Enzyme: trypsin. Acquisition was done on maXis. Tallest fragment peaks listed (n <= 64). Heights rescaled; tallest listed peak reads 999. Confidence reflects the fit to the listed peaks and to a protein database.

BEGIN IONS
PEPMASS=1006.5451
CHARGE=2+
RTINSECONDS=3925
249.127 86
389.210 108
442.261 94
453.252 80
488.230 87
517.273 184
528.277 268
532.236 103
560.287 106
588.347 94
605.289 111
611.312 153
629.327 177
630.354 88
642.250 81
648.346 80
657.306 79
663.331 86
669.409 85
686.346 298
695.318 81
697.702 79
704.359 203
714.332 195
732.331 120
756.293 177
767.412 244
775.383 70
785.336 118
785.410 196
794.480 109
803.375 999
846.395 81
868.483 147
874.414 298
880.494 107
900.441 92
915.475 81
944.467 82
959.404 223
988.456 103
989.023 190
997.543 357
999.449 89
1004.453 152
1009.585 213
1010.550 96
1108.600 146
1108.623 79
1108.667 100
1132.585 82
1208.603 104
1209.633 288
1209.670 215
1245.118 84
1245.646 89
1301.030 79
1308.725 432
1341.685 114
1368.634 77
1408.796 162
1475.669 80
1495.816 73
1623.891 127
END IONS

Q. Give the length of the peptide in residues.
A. The peptide has 17 residues.

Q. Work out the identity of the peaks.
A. 389.210: y(3) | 517.273: y(4) | 630.354: y(5) | 767.412: y(6) | 880.494: y(7) | 1108.600: y(9) | 1209.670: y(10) | 1308.725: y(11) | 868.483: y(15)++ | 605.289: b(5) | 704.359: b(6) | 1132.585: b(10) | 1495.816: b(13) | 1623.891: b(14) | 686.346: b(6)-H2O | 785.410: b(7)-H2O | 249.127: a(2) | 997.543: prec-H2O++

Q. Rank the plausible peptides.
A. {"EFLNTVVTDIIHLQNQK": "99%"}

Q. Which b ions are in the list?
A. b5, b6, b10, b13 and b14.

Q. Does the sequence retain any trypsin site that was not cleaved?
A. It has none.

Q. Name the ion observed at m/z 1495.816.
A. For m/z 1495.816, the assignment is b(13): the first 13 residues (EFLNTVVTDIIHL), charge 1+.